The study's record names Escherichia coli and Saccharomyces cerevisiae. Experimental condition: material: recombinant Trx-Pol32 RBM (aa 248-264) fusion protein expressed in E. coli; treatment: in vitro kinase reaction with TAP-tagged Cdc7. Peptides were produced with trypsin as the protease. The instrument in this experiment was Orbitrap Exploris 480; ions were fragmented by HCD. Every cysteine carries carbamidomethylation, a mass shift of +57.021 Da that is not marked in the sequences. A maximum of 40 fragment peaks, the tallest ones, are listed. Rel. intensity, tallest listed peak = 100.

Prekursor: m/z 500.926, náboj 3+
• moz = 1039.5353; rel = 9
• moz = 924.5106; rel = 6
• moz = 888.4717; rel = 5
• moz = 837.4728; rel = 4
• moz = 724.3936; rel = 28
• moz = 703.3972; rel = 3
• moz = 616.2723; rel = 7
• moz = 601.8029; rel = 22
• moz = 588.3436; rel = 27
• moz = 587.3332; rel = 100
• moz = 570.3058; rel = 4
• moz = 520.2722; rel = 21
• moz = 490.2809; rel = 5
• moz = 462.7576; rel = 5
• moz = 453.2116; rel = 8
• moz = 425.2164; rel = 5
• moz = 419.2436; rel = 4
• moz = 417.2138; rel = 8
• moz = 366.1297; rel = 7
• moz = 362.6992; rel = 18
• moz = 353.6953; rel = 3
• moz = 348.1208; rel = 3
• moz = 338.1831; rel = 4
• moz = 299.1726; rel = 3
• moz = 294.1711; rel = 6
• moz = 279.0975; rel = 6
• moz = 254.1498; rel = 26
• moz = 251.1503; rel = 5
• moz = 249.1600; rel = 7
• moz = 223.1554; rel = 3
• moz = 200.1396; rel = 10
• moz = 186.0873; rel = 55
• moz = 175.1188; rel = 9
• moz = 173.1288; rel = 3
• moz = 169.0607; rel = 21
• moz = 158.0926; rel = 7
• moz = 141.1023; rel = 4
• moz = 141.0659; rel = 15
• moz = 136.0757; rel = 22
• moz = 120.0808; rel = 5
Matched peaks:
  136.0757 imm(Y)
  158.0926 a(2)
  169.0607 b(2)-NH3
  175.1188 y(1)
  186.0873 b(2)
  223.1554 LH-CO internal
  251.1503 LH internal
  279.0975 YD internal
  294.1711 y(5)++
  299.1726 b(3)
  338.1831 SLH internal
  348.1208 YDS-H2O internal
  362.6992 y(6)++
  366.1297 YDS internal
  419.2436 y(3)
  453.2116 DSLH internal
  462.7576 y(8)++
  490.2809 y(4)
  520.2722 y(9)++
  570.3058 y(5)-NH3
  587.3332 y(5)
  601.8029 y(10)++
  724.3936 y(6)
  837.4728 y(7)
  924.5106 y(8)
  1039.5353 y(9)
Likeliest peptide: ANIYDSLHPAMLR (confidence 0.99)
Modified residues: none; Molecular formula: C66H105N19O19S; Intensity explained: 75%; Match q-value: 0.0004; From protein: Phosphoenolpyruvate-dependent phosphotransferase system (ptsP, P37177); Position in protein: 637-649; Species: Escherichia coli; Neutral mass: 1499.756 Da; Cleavage: one end was not made by the enzyme; Residues the ladder does not order: A1-N2, M11-L12